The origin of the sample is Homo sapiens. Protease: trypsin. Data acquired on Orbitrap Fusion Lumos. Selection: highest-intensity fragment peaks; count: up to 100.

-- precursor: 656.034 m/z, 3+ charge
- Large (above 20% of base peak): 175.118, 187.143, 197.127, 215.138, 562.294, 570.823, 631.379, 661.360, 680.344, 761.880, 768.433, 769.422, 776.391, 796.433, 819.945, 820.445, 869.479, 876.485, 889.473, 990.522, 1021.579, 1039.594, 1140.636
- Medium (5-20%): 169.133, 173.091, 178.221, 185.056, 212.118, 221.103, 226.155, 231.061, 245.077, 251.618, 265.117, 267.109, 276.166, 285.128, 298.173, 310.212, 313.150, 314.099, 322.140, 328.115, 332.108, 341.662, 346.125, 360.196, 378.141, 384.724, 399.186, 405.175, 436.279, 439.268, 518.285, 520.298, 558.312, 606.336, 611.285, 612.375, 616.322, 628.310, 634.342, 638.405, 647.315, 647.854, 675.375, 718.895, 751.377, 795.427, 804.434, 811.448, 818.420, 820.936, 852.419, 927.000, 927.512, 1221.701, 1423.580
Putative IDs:
* LTLTTSQSLPKPSSHGLAK: 0.99
Elemental formula: C86H148N24O28 | Calculated monoisotopic mass: 1965.0895 Da | Share of listed intensity explained: 27% | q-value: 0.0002 | Source protein: Hyccin (HYCC1, Q9BYI3) | Residues: 426-444 | Neutral mass: 1965.080 Da | Order not shown by the fragments: S8-L9, P10-K11, P12-K19
Fragment matches: 187.143 a2, 197.127 b2-18, 215.138 b2, 298.173 int SLP, 310.212 b3-18, 675.375 y13^2+, 718.895 y14^2+, 769.422 y15^2+, 796.433 y8, 819.945 y16^2+, 820.445 y16^2+ iso1, 876.485 y17^2+, 927.000 y18^2+, 927.512 b9-18, 1021.579 y10, 1221.701 y12
Probable co-eluting peptide: TATGLTHIIETR, charge 2, m/z 656.86; its peaks: 173.091 b2, 175.118 y1, 276.166 y2, 631.379 y5, 768.433 y6, 869.479 y7, 1039.594 y9, 1140.636 y10